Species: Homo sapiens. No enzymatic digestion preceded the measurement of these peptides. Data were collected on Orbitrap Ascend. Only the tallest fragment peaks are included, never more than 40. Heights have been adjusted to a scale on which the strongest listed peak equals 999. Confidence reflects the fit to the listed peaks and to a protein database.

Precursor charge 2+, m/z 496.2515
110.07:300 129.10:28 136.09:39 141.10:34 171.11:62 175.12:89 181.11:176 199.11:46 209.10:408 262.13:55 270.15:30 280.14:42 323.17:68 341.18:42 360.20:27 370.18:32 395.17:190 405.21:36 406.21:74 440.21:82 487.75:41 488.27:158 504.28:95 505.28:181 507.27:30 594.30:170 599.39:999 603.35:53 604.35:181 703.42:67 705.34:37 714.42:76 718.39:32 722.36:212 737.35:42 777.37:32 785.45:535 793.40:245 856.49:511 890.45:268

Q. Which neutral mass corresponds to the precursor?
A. 990.488 Da, i.e. (m/z − 1.00728) × 2.

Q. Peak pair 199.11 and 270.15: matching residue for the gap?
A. With a residue mass of 71.04, alanine (A) matches the gap of 71.04.

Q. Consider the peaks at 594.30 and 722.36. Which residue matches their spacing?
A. Observed difference: 128.06. Matching residue: glutamine (Q). Residue mass: 128.06.

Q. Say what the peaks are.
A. 171.11 is a2+ | 175.12 is y1+ | 199.11 is b2+ | 270.15 is b3+ | 360.20 is y3+ | 594.30 is y5+ | 705.34 is y6-NH3+ | 722.36 is y6+ | 793.40 is y7+ | 890.45 is y8+

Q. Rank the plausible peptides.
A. TPAQSFANR
P(correct): 0.99